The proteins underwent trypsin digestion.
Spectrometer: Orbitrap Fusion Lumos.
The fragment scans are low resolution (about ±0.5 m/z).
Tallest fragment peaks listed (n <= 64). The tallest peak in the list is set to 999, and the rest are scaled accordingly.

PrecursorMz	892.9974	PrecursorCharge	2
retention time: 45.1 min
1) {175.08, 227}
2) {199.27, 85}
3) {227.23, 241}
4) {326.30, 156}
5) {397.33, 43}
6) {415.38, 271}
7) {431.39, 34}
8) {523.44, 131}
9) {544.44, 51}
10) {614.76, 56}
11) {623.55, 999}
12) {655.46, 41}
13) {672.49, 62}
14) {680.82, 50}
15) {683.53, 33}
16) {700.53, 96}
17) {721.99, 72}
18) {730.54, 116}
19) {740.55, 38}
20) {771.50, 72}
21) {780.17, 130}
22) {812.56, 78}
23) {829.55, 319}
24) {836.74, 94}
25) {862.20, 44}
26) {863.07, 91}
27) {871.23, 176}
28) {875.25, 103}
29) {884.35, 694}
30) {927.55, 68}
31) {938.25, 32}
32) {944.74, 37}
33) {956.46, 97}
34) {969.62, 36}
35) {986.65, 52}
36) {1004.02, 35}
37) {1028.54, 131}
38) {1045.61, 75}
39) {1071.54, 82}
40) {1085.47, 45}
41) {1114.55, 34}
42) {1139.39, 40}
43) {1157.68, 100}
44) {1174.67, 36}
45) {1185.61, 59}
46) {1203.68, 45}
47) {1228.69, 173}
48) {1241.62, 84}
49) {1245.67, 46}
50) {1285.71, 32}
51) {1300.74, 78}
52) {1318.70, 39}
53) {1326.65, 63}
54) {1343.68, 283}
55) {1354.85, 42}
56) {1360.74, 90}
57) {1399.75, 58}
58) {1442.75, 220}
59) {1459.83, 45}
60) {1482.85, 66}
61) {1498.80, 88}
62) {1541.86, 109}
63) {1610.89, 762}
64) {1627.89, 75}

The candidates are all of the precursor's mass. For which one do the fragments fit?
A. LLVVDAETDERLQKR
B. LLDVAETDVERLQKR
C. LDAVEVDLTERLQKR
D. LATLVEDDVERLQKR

Best fit: A
Count the b and y ions that match: 26 for A, 16 for B, 12 for C and 12 for D.

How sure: confident
Fragment assignments: 175.08 y1 | 199.27 a2 | 227.23 b2 | 326.30 b3 | 397.33 a4 | 431.39 y3 | 523.44 y8++ | 544.44 y4 | 623.55 y10++ | 680.82 y11++ | 683.53 y5-NH3 | 700.53 y5 | 730.54 y12++ | 740.55 b7 | 780.17 y13++ | 812.56 y6-NH3 | 829.55 y6 | 836.74 y14++ | 884.35 parent-H2O++ | 927.55 y7-NH3 | 956.46 b9 | 1028.54 y8-NH3 | 1045.61 y8 | 1085.47 b10 | 1157.68 y9-NH3 | 1174.67 y9 | 1228.69 y10-NH3 | 1241.62 b11 | 1245.67 y10 | 1343.68 y11-NH3 | 1354.85 b12 | 1360.74 y11 | 1442.75 y12-NH3 | 1459.83 y12 | 1482.85 b13 | 1541.86 y13-NH3 | 1610.89 b14